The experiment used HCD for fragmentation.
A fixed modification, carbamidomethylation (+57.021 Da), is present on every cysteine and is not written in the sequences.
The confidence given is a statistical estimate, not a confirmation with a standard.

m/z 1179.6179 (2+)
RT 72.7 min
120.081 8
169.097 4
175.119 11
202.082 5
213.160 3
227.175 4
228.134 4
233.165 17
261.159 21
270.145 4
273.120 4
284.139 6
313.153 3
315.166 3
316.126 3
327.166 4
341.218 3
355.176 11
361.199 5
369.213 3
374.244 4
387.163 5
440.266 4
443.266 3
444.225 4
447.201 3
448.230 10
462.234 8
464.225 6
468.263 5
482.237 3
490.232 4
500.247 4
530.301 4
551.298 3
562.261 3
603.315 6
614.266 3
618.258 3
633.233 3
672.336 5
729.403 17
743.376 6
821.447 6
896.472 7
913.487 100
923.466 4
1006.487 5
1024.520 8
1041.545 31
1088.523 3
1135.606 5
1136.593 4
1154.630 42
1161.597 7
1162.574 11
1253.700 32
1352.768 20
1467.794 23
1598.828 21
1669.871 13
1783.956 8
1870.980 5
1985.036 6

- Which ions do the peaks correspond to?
  175.119 -> y1 +R, 361.199 -> y2 +W, 448.230 -> y3 +S, 729.403 -> y6 +PAL, 913.487 -> y8 +PS, 1041.545 -> y9 +Q, 1154.630 -> y10 +L, 1253.700 -> y11 +V, 1352.768 -> y12 +V, 1467.794 -> y13 +D, 1598.828 -> y14 +M, 1669.871 -> y15 +A, 261.159 -> b2 +FL, 374.244 -> b3 +L, 1024.520 -> y9-NH3, 672.336 -> b6-NH3, 743.376 -> b7-NH3, 233.165 -> a2, 169.097 -> PA internal, 202.082 -> NS internal, 213.160 -> VL internal, 227.175 -> LL internal, 228.134 -> LN internal, 273.120 -> SNA internal, 315.166 -> LNS internal, 316.126 -> NSN internal, 341.218 -> LLN internal, 369.213 -> SPAL internal, 387.163 -> NSNA internal, 120.081 -> Imm-F

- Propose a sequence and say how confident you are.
  FLLNSNAMDVVLQPSPALSWR (98%)